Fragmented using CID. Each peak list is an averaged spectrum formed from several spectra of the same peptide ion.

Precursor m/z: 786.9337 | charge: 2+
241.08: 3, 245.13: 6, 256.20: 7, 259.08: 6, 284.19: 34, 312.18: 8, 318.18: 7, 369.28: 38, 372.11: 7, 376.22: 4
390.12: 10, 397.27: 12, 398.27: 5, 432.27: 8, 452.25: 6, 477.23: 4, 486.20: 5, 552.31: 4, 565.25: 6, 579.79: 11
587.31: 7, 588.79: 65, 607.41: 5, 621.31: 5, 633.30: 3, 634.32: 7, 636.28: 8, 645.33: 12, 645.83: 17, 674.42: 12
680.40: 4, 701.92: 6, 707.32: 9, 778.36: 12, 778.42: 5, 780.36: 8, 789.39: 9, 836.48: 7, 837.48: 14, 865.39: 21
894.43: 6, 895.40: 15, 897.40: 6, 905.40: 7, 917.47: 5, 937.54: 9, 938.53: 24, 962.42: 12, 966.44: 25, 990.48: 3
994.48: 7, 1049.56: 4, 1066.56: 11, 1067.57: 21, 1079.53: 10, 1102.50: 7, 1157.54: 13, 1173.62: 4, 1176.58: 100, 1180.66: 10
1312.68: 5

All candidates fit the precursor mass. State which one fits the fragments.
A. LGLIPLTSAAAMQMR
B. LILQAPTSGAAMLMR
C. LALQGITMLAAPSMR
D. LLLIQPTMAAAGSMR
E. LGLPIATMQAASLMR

Choice A (LGLIPLTSAAAMQMR). Matched ions (b and y): 13 for A, 1 for B, 1 for C, 2 for D and 4 for E.

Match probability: 99%
Matched peaks: 256.20 (a3), 284.19 (b3), 312.18 (internal PLT), 369.28 (a4), 397.27 (b4), 565.25 (y4), 579.79 (y11-H2O++), 588.79 (y11++), 607.41 (b6), 636.28 (y5), 645.33 (y12++), 645.83 (y12++ iso1), 707.32 (y6), 778.36 (y7), 778.42 (precursor-NH3++), 865.39 (y8), 966.44 (y9), 1079.53 (y10), 1176.58 (y11)